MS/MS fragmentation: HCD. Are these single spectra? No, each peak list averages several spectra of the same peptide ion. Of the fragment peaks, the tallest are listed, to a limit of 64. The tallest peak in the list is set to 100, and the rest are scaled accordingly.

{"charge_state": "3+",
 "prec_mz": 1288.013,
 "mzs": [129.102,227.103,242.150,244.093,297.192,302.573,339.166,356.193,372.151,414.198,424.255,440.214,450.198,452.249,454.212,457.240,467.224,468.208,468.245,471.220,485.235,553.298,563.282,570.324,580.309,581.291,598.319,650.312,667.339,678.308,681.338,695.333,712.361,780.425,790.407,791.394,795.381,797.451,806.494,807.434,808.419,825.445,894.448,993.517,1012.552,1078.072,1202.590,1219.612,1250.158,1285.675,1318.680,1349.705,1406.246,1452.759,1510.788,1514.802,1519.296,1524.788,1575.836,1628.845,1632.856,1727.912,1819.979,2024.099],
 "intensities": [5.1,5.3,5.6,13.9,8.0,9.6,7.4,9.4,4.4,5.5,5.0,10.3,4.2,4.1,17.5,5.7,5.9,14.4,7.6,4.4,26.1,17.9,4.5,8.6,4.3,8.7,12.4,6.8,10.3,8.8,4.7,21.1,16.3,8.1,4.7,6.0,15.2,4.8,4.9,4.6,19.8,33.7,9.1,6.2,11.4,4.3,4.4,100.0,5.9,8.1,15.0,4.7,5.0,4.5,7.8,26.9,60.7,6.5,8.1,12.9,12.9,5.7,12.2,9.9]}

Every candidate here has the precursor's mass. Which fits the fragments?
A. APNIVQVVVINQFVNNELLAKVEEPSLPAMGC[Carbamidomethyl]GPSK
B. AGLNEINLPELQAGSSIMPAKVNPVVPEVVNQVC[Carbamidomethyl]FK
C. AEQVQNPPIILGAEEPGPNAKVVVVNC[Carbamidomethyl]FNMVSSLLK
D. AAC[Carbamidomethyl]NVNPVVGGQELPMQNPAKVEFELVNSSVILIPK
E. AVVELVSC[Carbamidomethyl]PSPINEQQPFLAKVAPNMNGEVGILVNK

B, AGLNEINLPELQAGSSIMPAKVNPVVPEVVNQVC[Carbamidomethyl]FK. b and y ions that find a matching peak: 0 for A, 26 for B, 1 for C, 1 for D and 0 for E.

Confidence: 99%
What each peak is:
y10: 1219.61
y28++: 1519.30
b8: 825.45
y13: 1514.80
b5: 485.24
b7-NH3: 695.33
b8-NH3: 808.42
y3: 454.21
b7: 712.36
y6: 795.38
y11: 1318.68
b5-NH3: 468.21
int. NE: 244.09
y30++: 1632.86
y14: 1628.85
b6: 598.32
y18++: 1012.55
int. PEVVNQ: 667.34
y18: 2024.10
b4: 356.19
y7: 894.45
b6-NH3: 581.29
a6: 570.32
y24++: 1285.68
y29++: 1575.84
int. PAK: 297.19
y28-NH3++: 1510.79
int. PELQ: 468.25
b4-NH3: 339.17
y8: 993.52
b5-H2O: 467.22
y23++: 1250.16
y15: 1727.91
a5: 457.24
b3: 242.15
int. GLNE: 414.20
int. PE: 227.10
y1-H2O: 129.10
y26++: 1406.25
a8: 797.45
y5: 681.34
y25++: 1349.71
b8-H2O: 807.43
int. NEIN: 471.22
y10-NH3: 1202.59
y19++: 1078.07
b6-H2O: 580.31